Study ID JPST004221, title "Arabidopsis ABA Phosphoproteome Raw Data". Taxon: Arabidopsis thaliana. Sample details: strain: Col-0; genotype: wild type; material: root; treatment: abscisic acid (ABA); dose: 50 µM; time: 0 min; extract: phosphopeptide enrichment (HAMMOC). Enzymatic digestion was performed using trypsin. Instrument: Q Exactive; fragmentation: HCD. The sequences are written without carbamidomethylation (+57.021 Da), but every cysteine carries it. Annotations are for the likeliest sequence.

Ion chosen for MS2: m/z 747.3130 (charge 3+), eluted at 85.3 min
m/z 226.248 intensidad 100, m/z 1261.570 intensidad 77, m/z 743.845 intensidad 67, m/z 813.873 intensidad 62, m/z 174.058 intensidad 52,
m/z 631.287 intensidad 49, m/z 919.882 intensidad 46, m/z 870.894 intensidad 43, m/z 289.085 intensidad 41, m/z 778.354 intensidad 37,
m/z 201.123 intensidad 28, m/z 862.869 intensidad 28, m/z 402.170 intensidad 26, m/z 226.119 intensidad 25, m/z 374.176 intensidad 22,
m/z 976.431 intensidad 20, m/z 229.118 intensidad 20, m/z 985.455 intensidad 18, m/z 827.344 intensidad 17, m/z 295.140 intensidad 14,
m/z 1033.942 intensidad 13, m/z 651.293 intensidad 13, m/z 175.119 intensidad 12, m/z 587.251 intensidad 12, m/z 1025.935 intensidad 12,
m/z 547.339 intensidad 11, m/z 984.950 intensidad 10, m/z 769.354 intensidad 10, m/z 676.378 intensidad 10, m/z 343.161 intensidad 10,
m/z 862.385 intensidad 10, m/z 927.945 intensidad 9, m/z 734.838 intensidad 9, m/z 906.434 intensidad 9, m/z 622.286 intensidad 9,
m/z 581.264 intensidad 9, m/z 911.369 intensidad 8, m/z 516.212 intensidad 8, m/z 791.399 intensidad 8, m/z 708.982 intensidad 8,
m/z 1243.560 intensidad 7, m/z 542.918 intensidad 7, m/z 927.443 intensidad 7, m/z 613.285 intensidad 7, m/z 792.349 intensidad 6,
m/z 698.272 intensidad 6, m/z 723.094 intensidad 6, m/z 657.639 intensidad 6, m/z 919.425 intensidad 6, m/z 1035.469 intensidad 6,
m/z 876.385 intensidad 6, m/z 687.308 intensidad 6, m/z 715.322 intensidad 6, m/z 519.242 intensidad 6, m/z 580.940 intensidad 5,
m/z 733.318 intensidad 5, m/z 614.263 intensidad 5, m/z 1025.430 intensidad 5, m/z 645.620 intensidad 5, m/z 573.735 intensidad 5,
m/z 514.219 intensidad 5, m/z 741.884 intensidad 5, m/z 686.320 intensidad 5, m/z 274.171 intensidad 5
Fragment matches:
175.119	y1
547.339	y4
274.171	y4(2+)
676.378	y5
791.399	y6
906.434	y7
1035.469	y8
1261.570	y10
631.287	y10(2+)
743.845	y12(2+)
827.344	y13(2+)
862.869	y14(2+)
919.882	y15(2+)
976.431	y16(2+)
1033.942	y17(2+)
174.058	b1
289.085	b2
402.170	b3
516.212	b4
587.251	b5
1243.560	y10-H2O
622.286	y10-H2O(2+)
686.320	y11-H2O(2+)
734.838	y12-H2O(2+)
778.354	y13-H3PO4(2+)
813.873	y14-H3PO4(2+)
870.894	y15-H3PO4(2+)
911.369	y15-NH3(2+)
927.443	y16-H3PO4(2+)
984.950	y17-H3PO4(2+)
1025.430	y17-NH3(2+)
374.176	a3
201.123	internal-DL-CO
226.119	internal-PQ
229.118	internal-DL
343.161	internal-DLN
927.945	y16-H3PO4(2+) M+1
985.455	y17-H3PO4(2+) M+1
1025.935	y17-NH3(2+) M+1
Best match: [+42.0106]-MDLNAS[+79.9663]PQPEEDDEPFKR (confidence 0.99)
PTMs: acetylation on the N-terminus and phosphorylation on S6
Calculated mass: 2238.9140 Da
Precursor error: +1.4 ppm
Matched intensity: 76%
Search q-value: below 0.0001
Precursor neutral mass: 2238.917 Da